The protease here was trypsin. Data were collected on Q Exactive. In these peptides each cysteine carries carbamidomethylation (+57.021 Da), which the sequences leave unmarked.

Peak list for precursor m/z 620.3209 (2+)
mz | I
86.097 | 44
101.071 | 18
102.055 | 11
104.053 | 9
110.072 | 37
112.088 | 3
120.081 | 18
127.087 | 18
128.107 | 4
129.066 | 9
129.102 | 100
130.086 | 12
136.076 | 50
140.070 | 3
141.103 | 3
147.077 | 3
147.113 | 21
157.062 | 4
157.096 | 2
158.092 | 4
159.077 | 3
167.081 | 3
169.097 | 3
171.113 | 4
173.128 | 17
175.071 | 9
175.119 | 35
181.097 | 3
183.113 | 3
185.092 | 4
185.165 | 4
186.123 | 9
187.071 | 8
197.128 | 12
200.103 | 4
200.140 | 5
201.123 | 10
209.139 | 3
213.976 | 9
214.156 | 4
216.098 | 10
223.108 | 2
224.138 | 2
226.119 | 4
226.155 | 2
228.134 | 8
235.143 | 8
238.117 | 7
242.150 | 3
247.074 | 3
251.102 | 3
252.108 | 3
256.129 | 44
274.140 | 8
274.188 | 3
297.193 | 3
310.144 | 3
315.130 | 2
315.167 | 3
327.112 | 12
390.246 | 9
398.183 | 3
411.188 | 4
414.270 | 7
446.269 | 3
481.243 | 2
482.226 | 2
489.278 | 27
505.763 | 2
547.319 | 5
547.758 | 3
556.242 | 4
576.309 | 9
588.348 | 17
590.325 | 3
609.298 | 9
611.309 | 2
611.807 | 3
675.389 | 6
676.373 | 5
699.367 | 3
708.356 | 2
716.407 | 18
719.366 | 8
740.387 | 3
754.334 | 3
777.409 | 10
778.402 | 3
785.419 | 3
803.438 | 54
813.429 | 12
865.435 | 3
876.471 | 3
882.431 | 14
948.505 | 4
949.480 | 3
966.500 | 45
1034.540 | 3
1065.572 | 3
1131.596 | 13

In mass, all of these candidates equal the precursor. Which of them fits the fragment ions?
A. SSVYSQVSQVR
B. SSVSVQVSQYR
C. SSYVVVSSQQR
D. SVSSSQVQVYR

Result: A, SSVYSQVSQVR.

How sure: 0.99
Fragment matches: [(175.119, "y1"), (274.188, "y2"), (489.278, "y4"), (588.348, "y5"), (716.407, "y6"), (803.438, "y7"), (966.500, "y8"), (1065.572, "y9"), (175.071, "b2"), (274.140, "b3"), (158.092, "y1-17"), (949.480, "y8-17"), (157.062, "b2-18"), (256.129, "b3-18"), (147.077, "a2"), (611.309, "parent-18^2"), (611.807, "parent-17^2"), (315.167, "internal-SQV"), (101.071, "imm(Q)"), (112.088, "imm(R-17)"), (136.076, "imm(Y)")]